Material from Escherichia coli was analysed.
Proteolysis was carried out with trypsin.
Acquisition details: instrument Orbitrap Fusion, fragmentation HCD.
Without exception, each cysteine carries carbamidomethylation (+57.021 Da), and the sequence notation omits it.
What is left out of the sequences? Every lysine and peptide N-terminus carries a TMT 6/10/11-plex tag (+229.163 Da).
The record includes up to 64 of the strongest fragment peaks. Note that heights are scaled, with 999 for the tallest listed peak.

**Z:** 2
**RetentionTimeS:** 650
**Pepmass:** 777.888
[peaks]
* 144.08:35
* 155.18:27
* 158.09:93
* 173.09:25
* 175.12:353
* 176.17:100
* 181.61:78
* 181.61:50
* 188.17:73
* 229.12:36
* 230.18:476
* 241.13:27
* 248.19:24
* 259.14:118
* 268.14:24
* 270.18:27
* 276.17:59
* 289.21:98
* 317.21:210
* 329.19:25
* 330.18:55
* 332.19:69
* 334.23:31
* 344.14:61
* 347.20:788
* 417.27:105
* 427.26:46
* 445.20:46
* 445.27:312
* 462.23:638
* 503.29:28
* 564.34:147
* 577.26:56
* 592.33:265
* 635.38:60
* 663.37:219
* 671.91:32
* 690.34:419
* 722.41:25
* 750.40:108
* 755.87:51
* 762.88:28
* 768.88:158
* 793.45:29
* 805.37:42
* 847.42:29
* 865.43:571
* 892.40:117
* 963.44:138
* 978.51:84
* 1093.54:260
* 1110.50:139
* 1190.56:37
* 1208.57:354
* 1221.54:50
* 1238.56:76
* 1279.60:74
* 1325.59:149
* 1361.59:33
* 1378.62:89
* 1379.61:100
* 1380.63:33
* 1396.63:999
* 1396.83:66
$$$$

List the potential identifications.
SQFASDLDDATR
Match confidence: 99%

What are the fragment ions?
175.12 = y1, 276.17 = y2, 347.20 = y3, 462.23 = y4, 577.26 = y5, 690.34 = y6, 805.37 = y7, 892.40 = y8, 963.44 = y9, 1110.50 = y10, 1238.56 = y11, 317.21 = b1, 445.27 = b2, 592.33 = b3, 663.37 = b4, 750.40 = b5, 865.43 = b6, 978.51 = b7, 1093.54 = b8, 1208.57 = b9, 1279.60 = b10, 1380.63 = b11, 158.09 = y1-NH3, 259.14 = y2-NH3, 329.19 = y3-H2O, 330.18 = y3-NH3, 445.20 = y4-NH3, 1221.54 = y11-NH3, 427.26 = b2-H2O, 847.42 = b6-H2O, 1190.56 = b9-H2O, 417.27 = a2, 564.34 = a3, 768.88 = prec-H2O 2+, 173.09 = int AT, 229.12 = int DL, 344.14 = int DLD

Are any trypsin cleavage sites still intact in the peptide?
Missed cleavages: none.

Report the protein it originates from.
ATP synthase subunit alpha (atpA, P0ABB2), residues 407 to 418.